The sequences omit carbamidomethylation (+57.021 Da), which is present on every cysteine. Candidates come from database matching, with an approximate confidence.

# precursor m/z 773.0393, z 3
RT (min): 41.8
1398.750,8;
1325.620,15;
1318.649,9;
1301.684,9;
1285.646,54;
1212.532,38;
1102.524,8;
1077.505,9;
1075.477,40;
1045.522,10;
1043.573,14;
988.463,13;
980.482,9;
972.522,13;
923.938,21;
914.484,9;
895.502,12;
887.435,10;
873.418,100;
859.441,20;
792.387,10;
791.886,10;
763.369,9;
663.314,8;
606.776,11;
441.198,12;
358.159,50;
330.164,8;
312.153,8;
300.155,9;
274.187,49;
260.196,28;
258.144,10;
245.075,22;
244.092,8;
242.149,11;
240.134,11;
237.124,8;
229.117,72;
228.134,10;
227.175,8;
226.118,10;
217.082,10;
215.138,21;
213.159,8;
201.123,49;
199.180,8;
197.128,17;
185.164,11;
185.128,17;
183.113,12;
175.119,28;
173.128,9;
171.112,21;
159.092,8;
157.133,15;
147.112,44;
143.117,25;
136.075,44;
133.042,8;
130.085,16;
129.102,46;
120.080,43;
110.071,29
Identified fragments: 175.119 [y1 +R], 274.187 [y2 +V], 873.418 [y7], 988.463 [y8 +D], 1075.477 [y9 +S], 1212.532 [y10 +H], 606.776 [y10++], 1325.620 [y11 +L], 663.314 [y11++], 763.369 [y13++ +SI], 791.886 [y14++ +G], 923.938 [y16++ +TY], 980.482 [y17++ +L], 1102.524 [y19++ +DE], 229.117 [b2 +ID], 358.159 [b3 +E], 792.387 [b7], 201.123 [a2], 330.164 [a3], 197.128 [internal LT-H2O], 199.180 [internal IL-CO], 215.138 [internal LT], 217.082 [internal DE-CO], 227.175 [internal IL], 228.134 [internal NL], 240.134 [internal GSI-H2O], 245.075 [internal DE], 258.144 [internal GSI], 110.071 [imm. H], 133.042 [imm. C(cam)], 136.075 [imm. Y]
Peptide call: IDELTYGSILHSDPNLCDVR (99%)
Mods: only the fixed ones
Molecular formula: C99H157N27O35S
Precursor mass error: -4.1 ppm
Explained intensity: 58%
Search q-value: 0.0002
Neutral mass: 2316.096 Da

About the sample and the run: Experimental condition: organism: human gut metagenome; material: feces (ex vivo cultured gut microbiota). enzyme=trypsin. How were the spectra acquired? On Orbitrap Exploris 480, using HCD.